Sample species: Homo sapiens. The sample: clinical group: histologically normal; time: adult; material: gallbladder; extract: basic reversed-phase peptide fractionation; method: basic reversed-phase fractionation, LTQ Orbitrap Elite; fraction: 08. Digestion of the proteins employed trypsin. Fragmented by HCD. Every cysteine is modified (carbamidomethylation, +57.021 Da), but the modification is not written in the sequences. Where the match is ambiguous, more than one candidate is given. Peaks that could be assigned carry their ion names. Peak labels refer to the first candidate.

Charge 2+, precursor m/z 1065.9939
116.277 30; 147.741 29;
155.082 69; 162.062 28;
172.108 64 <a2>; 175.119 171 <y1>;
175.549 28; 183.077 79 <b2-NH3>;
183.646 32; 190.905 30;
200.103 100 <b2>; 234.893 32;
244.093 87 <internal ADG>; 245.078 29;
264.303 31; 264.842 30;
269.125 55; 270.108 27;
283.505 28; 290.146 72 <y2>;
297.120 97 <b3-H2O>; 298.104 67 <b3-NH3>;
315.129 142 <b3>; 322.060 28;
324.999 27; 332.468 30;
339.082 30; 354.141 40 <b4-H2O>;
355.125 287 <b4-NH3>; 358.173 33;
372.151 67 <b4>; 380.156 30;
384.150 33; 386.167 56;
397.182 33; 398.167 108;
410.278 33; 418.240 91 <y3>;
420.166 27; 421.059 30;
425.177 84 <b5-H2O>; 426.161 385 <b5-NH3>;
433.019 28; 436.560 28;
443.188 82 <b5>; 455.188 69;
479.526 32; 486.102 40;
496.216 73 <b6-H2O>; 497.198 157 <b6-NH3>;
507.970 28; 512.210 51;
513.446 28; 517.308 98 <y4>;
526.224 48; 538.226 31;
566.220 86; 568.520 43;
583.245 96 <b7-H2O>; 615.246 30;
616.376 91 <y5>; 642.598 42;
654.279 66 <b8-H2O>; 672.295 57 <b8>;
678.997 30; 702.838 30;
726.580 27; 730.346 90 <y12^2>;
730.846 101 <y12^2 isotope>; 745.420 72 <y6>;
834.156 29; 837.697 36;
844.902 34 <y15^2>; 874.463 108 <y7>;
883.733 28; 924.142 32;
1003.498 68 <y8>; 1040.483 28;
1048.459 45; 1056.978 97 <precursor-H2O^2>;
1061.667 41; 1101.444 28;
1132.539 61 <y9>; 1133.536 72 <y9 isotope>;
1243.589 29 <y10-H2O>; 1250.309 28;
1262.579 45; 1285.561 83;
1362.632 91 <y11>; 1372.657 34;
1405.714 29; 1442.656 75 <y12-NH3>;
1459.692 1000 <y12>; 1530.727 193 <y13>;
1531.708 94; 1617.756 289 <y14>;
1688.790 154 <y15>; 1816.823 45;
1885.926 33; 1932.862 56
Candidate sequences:
  QADGAASAPTEEEEEVVKDR: confident
Error: +0.9 ppm | Bonds covered: 17 of 19 | Precursor neutral mass: 2129.973 Da | Order taken from the database: Q1-A2, T10-E11